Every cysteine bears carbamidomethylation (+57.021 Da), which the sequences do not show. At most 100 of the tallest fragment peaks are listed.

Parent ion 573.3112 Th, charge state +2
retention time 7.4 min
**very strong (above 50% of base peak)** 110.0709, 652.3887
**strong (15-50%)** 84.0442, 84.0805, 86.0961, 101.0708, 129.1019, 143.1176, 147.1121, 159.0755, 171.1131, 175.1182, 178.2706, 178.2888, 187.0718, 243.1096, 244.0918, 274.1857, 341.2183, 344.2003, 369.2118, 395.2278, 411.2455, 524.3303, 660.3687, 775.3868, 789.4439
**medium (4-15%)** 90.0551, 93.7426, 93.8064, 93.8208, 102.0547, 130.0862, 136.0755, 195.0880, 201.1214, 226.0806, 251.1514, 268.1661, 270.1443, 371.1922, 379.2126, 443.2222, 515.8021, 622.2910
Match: DAGLHQLHVR
Probability correct: 0.99
Competing matches: nothing close
PTMs: none | Formula: C49H80N18O14 | Theoretical neutral mass: 1144.6101 Da | Intensity explained: 60% | Cleavages seen: 9 of 9 | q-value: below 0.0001 | Neutral mass: 1144.608 Da | Order not fixed by the main ion series: none
Peak labels: 84.0442: Q-NH3 immonium; 86.0961: L/I immonium; 101.0708: Q immonium; 110.0709: H immonium; 143.1176: GL-CO internal; 159.0755: a2; 171.1131: GL internal; 175.1182: y1; 187.0718: b2; 226.0806: b3-H2O; 244.0918: b3; 251.1514: LH internal; 274.1857: y2; 395.2278: y6^2; 411.2455: y3; 515.8021: y9^2; 524.3303: y4; 622.2910: b6; 652.3887: y5; 789.4439: y6

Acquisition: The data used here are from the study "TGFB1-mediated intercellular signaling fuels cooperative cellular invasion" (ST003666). The sample was sourced from Homo sapiens. The study asks how leader and follower cell subpopulations, isolated from a collectively invading cancer cell population by image-guided selection (SaGA), communicate during cooperative invasion. Conditioned media from the two subpopulations were compared by label-free proteomics to define differences in their secreted proteins. Experimental condition: material: conditioned medium; strain: leader subpopulation. Proteins were cut into peptides with trypsin. MS2 spectra: HCD, acquired on Thermo Orbitrap Fusion Lumos Tribrid.